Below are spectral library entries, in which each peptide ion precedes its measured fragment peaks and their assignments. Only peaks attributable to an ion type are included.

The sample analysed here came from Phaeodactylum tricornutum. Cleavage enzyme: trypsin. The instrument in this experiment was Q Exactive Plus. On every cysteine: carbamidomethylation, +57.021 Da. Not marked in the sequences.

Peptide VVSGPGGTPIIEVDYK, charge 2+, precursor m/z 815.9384
> 129.10 100.0 y1-H2O
> 976.53 19.9 y8
> 147.11 18.0 y1
> 171.15 16.1 a2
> 136.08 13.3 imm. Y
> 310.18 12.1 y2
> 199.14 9.2 b2
> 130.09 8.9 y1-NH3
> 325.19 5.8 b4-H2O
> 653.31 5.1 y5
> 766.40 4.8 y6
> 524.27 4.7 y4
> 635.84 4.0 y12-H2O++
> 644.84 3.9 y12++
> 425.20 3.9 y3
> 1288.67 3.7 y12
> 1191.63 3.4 y11
> 1134.60 3.4 y10
> 1432.72 3.1 y14
Assignment confidence: 0.99

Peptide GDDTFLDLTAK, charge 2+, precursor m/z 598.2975
> 129.10 100.0 y1-H2O
> 147.11 49.2 y1
> 201.12 38.2 y2-NH3
> 130.09 28.9 y1-NH3
> 414.27 23.7 y4-H2O
> 173.05 19.8 b2
> 807.45 18.6 y7
> 288.08 17.3 b3
> 908.51 15.0 y8
> 145.06 8.7 a2
> 200.14 8.1 y2-H2O
> 218.15 7.6 y2
> 660.39 7.5 y6
Assignment confidence: 0.99